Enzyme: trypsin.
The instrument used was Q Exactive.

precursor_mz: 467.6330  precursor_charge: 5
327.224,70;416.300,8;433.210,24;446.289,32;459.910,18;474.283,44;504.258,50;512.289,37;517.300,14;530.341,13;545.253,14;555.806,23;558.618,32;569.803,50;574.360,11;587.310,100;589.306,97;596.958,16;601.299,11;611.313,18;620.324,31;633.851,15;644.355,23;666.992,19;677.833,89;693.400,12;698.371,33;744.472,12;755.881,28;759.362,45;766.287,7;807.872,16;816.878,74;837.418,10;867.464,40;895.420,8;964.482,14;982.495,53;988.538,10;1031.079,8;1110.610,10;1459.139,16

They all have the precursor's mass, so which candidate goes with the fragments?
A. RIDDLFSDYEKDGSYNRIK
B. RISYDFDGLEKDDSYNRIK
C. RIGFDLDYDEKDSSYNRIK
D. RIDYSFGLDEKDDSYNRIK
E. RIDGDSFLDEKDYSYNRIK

It is C, RIGFDLDYDEKDSSYNRIK.

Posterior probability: 0.99
Fragment assignments:
y3	416.300
int(IGFD)	433.210
a4	446.289
b4	474.283
y4	530.341
y9^2	555.806
b5	589.306
y10-18^2	611.313
y10^2	620.324
y11^2	677.833
y5	693.400
y12^2	759.362
y13-18^2	807.872
y13^2	816.878
y7	867.464
y8-18	964.482
y8	982.495
y9	1110.610